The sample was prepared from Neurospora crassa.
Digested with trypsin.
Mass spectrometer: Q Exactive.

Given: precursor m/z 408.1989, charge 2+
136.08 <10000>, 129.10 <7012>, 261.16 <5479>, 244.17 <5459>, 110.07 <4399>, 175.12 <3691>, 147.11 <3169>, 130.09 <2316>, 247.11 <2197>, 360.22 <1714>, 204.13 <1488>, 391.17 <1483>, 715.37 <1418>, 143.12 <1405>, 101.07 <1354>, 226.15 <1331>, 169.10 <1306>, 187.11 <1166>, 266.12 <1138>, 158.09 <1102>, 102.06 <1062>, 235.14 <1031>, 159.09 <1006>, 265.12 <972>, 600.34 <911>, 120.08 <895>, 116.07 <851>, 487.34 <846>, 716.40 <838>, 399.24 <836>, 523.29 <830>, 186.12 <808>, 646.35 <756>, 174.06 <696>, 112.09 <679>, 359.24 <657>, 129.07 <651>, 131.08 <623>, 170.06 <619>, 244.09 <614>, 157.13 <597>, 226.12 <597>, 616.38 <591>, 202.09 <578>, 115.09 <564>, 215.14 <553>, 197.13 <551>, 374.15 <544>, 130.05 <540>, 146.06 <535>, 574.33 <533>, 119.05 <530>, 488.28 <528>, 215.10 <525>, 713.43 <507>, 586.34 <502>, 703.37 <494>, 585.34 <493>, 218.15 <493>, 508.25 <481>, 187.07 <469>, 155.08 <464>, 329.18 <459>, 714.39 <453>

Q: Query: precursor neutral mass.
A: 814.383 Da, from (m/z − 1.00728) × 2.

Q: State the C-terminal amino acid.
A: K, that is, lysine.

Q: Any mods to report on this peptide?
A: No modifications to list.

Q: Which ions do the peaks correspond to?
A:
147.11,y1 +K
204.13,y2 +G
261.16,y3 +G
360.22,y4 +V
523.29,y5 +Y
129.10,y1-H2O
130.09,y1-NH3
186.12,y2-H2O
187.11,y2-NH3
102.06,a1
265.12,a2
136.08,Y immonium

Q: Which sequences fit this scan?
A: EYYVGGK - firm, 99%

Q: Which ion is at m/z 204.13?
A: The ion y2 accounts for m/z 204.13: the last 2 residues (GK), charge 1+.

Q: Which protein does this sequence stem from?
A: Sulfate adenylyltransferase (cys-11, Q7SE75), residues 153 to 159.